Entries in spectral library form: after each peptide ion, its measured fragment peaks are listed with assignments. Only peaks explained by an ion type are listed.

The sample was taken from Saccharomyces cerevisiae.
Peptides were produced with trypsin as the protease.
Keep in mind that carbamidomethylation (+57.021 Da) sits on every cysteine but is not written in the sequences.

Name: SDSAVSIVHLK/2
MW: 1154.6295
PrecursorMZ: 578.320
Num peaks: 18
272.087 12 b3-H2O
290.097 14 b3
343.123 12 b4-H2O
361.140 6 b4
397.258 11 y3
398.257 7 y7^2
437.246 15 int. SIVH
496.325 18 y4
529.224 7 b6-H2O
534.803 8 y10^2
547.232 7 b6
569.321 17 precursor-H2O^2
609.399 17 y5
696.440 100 y6
777.510 9 y7-H2O
795.503 55 y7
866.551 3 y8
953.587 42 y9
Estimated confidence: 99%

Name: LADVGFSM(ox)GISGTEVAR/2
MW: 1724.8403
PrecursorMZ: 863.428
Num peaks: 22
300.154 6 b3
345.222 3 y3
371.224 3 a4
399.221 5 b4
428.252 2 a5
456.246 1 b5
575.310 2 y5
603.310 11 b6
632.333 10 y6
690.343 2 b7
704.842 2 y14-H2O^2
719.365 16 y7
771.366 2 y15^2
832.449 6 y8
889.471 3 y9
894.394 1 b9
1007.488 3 b10
1123.537 3 y11
1270.601 1 y12
1327.631 2 y13
1426.696 8 y14
1725.843 100 precursor
Estimated confidence: 99%

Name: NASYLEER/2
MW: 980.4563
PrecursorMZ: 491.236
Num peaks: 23
223.107 3 int. SY-CO
249.160 1 int. YL-CO
251.103 2 int. SY
255.108 5 b3-H2O
256.090 3 b3-NH3
273.119 2 b3
277.154 1 int. YL
287.134 1 y2-NH3
304.161 14 y2
364.186 2 int. SYL
415.191 3 y3-H2O
416.179 4 y3-NH3
433.204 28 y3
436.182 1 b4
493.228 2 int. SYLE
528.277 2 y4-H2O
529.260 2 y4-NH3
546.287 52 y4
709.349 53 y5
778.370 7 y6-H2O
796.383 100 y6
849.402 2 y7-H2O
867.417 9 y7
Estimated confidence: 99%

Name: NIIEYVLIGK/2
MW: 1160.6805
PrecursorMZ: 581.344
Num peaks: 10
228.130 6 b2
323.212 6 b3-H2O
338.205 4 y6-NH3^2
529.376 4 y5
692.441 8 y6
732.392 5 b6
821.478 34 y7
917.538 5 y8-NH3
934.557 100 y8
1047.656 5 y9
Estimated confidence: 99%

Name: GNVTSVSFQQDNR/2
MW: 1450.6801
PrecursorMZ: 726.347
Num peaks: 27
271.140 7 b3
289.161 40 y2
355.160 11 b4-NH3
372.185 30 b4
375.189 6 int. TSVS
441.211 17 b5-H2O
442.191 9 b5-NH3
447.706 4 y7^2
459.221 11 b5
497.241 4 y8^2
532.244 35 y4
540.278 9 b6-H2O
558.285 30 b6
627.304 9 b7-H2O
628.297 8 b7-NH3
645.317 17 b7
660.305 19 y5
717.828 8 precursor-NH3^2
792.390 7 b8
807.374 36 y6
877.381 12 y7-NH3
894.404 100 y7
920.450 8 b9
993.478 14 y8
1080.510 66 y9
1181.552 30 y10
1280.620 19 y11
Estimated confidence: 99%